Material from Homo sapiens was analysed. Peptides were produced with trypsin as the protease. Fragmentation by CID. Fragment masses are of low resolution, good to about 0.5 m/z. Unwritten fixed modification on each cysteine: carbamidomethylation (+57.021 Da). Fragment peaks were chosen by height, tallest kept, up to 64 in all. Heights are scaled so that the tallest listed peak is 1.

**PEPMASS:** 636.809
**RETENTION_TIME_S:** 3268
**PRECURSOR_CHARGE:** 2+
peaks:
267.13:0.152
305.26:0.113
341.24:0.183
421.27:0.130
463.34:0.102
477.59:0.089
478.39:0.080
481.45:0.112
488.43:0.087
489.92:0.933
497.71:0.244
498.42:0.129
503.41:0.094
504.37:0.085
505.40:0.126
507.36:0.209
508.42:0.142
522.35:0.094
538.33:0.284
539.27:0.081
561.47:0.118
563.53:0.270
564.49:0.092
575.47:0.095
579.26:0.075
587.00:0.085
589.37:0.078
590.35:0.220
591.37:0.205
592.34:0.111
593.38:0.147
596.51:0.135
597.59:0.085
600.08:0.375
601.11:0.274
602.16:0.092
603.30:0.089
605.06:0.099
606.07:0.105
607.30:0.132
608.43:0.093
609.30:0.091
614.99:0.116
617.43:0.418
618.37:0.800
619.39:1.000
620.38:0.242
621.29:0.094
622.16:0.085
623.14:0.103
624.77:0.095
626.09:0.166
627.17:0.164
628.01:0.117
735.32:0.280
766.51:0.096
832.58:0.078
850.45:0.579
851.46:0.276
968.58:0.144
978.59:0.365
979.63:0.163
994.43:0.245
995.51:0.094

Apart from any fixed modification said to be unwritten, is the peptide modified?
Nope.

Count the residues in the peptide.
Peptide length = 11 residues.

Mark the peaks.
619.39 -> b5-H2O, 489.92 -> y9 2+, 850.45 -> y8, 978.59 -> y9, 538.33 -> b4, 735.32 -> y7, 851.46 -> y8 isotope, 563.53 -> y10 2+, 507.36 -> y5, 979.63 -> y9 isotope, 968.58 -> b8, 305.26 -> y3, 766.51 -> b6, 539.27 -> b4 isotope, 832.58 -> y8-H2O

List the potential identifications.
FFKDVESDSAK
P(correct): 0.99
Close rivals: none close